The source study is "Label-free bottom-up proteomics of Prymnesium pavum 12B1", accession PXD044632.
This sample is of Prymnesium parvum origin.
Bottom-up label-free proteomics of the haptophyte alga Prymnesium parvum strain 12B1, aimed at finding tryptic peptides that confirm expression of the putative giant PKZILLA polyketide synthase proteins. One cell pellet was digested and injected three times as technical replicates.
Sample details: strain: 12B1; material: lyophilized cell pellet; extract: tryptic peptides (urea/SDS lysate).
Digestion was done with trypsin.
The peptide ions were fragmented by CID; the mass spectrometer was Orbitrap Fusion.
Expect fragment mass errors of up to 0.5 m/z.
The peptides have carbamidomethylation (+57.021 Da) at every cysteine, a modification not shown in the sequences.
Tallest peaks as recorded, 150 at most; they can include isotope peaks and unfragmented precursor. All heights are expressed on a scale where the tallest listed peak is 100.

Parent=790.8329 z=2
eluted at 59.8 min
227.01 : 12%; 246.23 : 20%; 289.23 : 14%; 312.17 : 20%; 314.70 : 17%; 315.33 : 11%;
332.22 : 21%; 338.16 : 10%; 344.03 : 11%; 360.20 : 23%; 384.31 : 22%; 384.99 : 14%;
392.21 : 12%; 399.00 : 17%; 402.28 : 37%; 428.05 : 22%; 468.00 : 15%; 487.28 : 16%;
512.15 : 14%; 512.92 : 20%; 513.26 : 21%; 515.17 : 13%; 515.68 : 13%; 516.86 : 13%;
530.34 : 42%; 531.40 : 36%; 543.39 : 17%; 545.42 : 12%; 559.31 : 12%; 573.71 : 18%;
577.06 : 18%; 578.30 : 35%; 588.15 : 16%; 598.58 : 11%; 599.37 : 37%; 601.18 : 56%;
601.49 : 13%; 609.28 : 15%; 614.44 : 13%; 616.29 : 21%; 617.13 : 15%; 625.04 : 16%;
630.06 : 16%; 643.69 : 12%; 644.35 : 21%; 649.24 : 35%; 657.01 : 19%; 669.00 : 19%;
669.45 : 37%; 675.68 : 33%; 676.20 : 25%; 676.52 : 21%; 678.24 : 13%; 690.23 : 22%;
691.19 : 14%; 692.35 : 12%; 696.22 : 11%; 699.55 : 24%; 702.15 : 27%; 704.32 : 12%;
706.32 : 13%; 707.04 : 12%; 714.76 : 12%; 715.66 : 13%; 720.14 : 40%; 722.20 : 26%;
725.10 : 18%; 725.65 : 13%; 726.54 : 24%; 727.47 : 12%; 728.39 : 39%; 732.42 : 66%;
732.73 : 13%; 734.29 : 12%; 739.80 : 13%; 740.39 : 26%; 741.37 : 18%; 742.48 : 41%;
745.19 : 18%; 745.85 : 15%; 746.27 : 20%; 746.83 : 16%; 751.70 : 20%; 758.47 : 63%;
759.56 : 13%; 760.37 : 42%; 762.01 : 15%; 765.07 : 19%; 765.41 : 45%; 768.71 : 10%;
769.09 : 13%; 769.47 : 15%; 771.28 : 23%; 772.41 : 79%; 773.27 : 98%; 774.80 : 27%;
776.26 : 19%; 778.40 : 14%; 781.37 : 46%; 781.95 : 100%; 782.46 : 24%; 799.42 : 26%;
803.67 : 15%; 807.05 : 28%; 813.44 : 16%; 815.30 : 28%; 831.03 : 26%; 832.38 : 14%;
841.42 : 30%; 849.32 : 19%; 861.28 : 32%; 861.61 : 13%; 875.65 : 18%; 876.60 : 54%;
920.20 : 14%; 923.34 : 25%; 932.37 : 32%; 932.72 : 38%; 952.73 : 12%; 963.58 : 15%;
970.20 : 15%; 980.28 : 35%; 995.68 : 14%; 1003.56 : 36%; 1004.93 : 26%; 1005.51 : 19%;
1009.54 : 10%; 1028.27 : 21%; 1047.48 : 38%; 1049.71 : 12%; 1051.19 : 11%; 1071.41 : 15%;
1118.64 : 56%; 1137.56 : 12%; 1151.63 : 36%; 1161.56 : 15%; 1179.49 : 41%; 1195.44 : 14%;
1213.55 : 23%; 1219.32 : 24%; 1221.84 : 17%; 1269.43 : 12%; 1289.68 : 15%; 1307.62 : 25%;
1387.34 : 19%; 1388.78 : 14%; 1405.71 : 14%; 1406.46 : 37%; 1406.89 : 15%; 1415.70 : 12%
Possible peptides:
* SEDMADAEMAQQVR | 0.99
Error: -5.9 ppm | Share of listed intensity explained: 21% | Bond coverage: 11 of 13
Fragment ions: {"332.22": "b3", "384.31": "y3-H2O", "402.28": "y3", "530.34": "y4", "601.18": "y5", "649.24": "b6", "720.14": "b7", "732.42": "y6", "781.95": "prec-H2O²⁺", "849.32": "b8", "861.28": "y7", "932.72": "y8", "980.28": "b9", "1047.48": "y9", "1118.64": "y10", "1179.49": "b11", "1307.62": "b12", "1406.46": "b13"}